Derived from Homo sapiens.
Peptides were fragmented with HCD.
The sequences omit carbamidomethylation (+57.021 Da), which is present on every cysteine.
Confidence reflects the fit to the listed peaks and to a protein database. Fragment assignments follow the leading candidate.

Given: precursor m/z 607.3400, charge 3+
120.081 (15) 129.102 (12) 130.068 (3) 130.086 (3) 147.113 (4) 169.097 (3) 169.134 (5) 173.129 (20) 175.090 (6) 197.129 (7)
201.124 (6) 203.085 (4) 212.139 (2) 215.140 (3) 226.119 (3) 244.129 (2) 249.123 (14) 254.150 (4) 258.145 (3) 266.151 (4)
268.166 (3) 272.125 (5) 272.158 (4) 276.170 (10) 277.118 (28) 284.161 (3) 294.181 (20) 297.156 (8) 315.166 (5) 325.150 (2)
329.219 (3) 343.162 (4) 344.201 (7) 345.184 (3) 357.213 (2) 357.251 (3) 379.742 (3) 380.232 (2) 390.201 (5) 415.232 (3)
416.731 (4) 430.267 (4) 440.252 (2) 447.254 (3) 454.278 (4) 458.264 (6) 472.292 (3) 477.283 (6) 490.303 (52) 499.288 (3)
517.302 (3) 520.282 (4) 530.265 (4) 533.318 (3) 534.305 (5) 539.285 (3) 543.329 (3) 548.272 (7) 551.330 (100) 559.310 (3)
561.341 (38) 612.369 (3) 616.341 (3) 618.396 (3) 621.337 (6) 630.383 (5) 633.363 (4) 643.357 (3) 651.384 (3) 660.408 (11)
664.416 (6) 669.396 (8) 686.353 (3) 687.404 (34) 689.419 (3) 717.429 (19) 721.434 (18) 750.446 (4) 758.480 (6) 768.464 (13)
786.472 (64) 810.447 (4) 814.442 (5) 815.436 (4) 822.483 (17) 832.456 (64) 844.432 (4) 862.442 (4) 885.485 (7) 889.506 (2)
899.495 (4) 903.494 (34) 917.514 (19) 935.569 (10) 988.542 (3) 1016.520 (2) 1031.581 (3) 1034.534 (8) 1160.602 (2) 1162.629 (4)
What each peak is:
m/z 147.113: y1 +K
m/z 294.181: y2 +F
m/z 197.129: y3^2 +V
m/z 490.303: y4 +P
m/z 561.341: y5 +A
m/z 660.408: y6 +V
m/z 717.429: y7 +G
m/z 832.456: y8 +D
m/z 416.731: y8^2
m/z 903.494: y9 +A
m/z 1034.534: y10 +M
m/z 329.219: b3 +KTV
m/z 430.267: b4 +T
m/z 517.302: b5 +S
m/z 630.383: b6 +L
m/z 687.404: b7 +G
m/z 786.472: b8 +V
m/z 917.514: b9 +M
m/z 988.542: b10 +A
m/z 1160.602: b12 +DG
m/z 129.102: y1-H2O
m/z 130.086: y1-NH3
m/z 276.170: y2-H2O
m/z 472.292: y4-H2O
m/z 814.442: y8-H2O
m/z 815.436: y8-NH3
m/z 885.485: y9-H2O
m/z 1016.520: y10-H2O
m/z 643.357: y13-H2O^2
m/z 212.139: b2-H2O
m/z 499.288: b5-H2O
m/z 612.369: b6-H2O
m/z 669.396: b7-H2O
m/z 768.464: b8-H2O
m/z 899.495: b9-H2O
m/z 621.337: b13-H2O^2
m/z 758.480: a8
m/z 169.097: AP internal
m/z 173.129: TV-CO internal
m/z 175.090: MA-CO internal
m/z 201.124: TV internal
m/z 203.085: MA internal
m/z 258.145: SLG internal
m/z 268.166: VAP internal
m/z 272.125: DGV internal
m/z 343.162: ADGV internal
m/z 357.213: SLGV internal
m/z 415.232: APVF internal
m/z 120.081: Imm-F
What it could be: {"KTVTSLGVMADGVAPVFK": "firm, 99%"}
Mods: none
Formula: C82H138N20O24S
Calculated mass: 1818.9914 Da
Bonds covered: 15 of 17
Organism: Homo sapiens
Neutral mass: 1818.998 Da